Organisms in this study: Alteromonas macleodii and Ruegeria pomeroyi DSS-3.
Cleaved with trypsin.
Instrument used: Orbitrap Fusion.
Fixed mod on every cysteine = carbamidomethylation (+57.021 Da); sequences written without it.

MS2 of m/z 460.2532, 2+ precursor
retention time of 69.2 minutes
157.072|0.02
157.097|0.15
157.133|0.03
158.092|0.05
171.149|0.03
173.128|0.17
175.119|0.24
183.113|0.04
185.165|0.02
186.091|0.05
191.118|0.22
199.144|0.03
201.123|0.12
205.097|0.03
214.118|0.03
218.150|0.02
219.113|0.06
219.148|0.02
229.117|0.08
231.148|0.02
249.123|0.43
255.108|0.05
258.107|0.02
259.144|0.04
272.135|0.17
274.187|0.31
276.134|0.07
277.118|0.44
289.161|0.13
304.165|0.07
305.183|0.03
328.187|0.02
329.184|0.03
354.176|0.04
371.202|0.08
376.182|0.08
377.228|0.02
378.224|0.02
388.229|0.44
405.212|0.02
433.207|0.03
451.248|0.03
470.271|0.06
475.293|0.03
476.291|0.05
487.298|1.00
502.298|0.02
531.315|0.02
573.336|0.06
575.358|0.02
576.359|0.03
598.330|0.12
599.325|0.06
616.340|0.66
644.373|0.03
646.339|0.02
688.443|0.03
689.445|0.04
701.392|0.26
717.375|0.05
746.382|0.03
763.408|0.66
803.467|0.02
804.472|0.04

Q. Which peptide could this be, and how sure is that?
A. GVFEVVNR
Posterior probability: 99%

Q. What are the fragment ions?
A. [(487.298, "y4"), (616.340, "y5"), (763.408, "y6"), (388.229, "y3"), (277.118, "internal-FE"), (249.123, "internal-FE-CO"), (175.119, "y1"), (272.135, "y2-NH3"), (157.097, "b2"), (289.161, "y2"), (598.330, "y5-H2O"), (201.123, "internal-EV-CO"), (229.117, "internal-EV"), (371.202, "y3-NH3"), (304.165, "b3"), (470.271, "y4-NH3"), (158.092, "y1-NH3"), (746.382, "y6-NH3"), (433.207, "b4"), (199.144, "internal-VV"), (171.149, "internal-VV-CO"), (451.248, "precursor-H2O²⁺"), (214.118, "internal-VN"), (328.187, "internal-EVV"), (405.212, "a4")]
Probably mixed in: AFGAAIDVR [z=2] - b2 219.113, y2 274.187, b3 276.134, y4 502.298, y5 573.336, y6 644.373, y7 701.392